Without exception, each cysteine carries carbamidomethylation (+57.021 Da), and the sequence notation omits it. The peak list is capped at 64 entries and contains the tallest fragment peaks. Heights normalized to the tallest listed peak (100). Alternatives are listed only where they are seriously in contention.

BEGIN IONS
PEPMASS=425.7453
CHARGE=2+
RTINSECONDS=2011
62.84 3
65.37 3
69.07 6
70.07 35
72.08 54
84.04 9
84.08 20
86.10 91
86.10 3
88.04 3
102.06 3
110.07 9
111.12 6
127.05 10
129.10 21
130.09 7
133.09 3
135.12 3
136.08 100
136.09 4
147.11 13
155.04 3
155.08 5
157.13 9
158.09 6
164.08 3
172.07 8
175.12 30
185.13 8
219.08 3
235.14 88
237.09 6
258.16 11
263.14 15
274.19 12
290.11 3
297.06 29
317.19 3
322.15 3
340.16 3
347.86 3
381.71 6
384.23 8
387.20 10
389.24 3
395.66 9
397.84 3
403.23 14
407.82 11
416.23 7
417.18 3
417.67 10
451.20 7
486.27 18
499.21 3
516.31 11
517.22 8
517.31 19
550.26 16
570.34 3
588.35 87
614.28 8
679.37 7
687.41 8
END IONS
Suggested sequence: YVASLAAR (98%)
Modified residues: none; Calculated mass: 849.4709 Da; Explained intensity: 56%; Protein's organism: Mus musculus
Peak assignments: 72.08 -> imm(V), 86.10 -> imm(L/I), 136.08 -> imm(Y), 157.13 -> LA-CO internal, 158.09 -> y1-NH3, 175.12 -> y1, 185.13 -> LA internal, 235.14 -> a2, 263.14 -> b2, 317.19 -> y3, 517.31 -> y5, 570.34 -> y6-H2O, 588.35 -> y6, 687.41 -> y7

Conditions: Organism of origin: Mus musculus. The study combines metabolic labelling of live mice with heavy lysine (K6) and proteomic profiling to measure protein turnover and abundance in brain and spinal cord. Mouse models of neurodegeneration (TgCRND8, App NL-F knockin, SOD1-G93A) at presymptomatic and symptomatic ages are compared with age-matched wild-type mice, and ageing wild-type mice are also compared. Recorded for this sample: medium: heavy lysine (13C6-lysine) diet. Proteins were digested with trypsin. Fragmentation was carried out by HCD, with Q Exactive as the instrument.